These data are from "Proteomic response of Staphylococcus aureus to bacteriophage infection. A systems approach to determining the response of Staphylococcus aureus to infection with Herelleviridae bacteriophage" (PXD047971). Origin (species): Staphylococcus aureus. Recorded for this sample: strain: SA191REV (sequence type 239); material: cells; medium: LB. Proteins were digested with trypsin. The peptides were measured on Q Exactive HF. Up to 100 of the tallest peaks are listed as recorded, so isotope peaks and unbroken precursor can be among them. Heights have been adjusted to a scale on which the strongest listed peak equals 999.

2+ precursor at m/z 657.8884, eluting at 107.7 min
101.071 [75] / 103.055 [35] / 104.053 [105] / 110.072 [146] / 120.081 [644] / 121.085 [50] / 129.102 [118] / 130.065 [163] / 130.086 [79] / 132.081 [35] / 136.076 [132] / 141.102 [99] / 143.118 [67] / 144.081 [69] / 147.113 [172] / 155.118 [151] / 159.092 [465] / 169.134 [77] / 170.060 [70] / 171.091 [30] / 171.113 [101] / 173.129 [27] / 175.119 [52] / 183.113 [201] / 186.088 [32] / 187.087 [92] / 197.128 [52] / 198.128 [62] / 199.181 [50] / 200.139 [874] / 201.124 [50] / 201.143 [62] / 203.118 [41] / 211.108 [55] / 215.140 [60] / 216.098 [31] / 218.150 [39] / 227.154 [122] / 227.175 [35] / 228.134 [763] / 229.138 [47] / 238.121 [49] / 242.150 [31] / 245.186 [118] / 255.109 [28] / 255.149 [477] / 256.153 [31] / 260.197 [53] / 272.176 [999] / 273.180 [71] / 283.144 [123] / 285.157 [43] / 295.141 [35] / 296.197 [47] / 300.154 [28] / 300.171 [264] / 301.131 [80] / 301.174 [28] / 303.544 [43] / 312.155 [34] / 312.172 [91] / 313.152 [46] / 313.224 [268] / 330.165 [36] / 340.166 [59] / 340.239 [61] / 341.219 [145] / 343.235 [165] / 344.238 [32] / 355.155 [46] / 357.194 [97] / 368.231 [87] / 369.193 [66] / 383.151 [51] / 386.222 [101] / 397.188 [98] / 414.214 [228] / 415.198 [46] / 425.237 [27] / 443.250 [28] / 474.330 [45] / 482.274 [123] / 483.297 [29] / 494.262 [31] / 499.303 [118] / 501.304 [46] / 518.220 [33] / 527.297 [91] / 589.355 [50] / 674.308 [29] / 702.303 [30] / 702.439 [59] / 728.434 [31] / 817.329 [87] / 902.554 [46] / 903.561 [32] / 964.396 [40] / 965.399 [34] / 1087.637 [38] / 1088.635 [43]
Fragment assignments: y1 147.113, y2 260.197, y4 474.330, y5 589.355, y6 702.439, y8 902.554, y10 1087.637, b2 228.134, b3 285.157, y1-H2O 129.102, y1-NH3 130.086, b2-NH3 211.108, a2 200.139, internal IDT-H2O 312.155, internal IDT 330.165, internal IIDT 443.250, imm Q 101.071, a2 M+1 201.143, b2 M+1 229.138, y8 M+1 903.561, y10 M+1 1088.635
Best candidate: NIGQSIIDTLLK [confident, 99%]
Modifications: none
Formula: C58H103N15O19
Calculated mass: 1313.7555 Da
Precursor mass error: +5.2 ppm
Measured neutral mass: 1313.762 Da
Residues the ladder does not order: N1-I2, S5-I6, T9-L10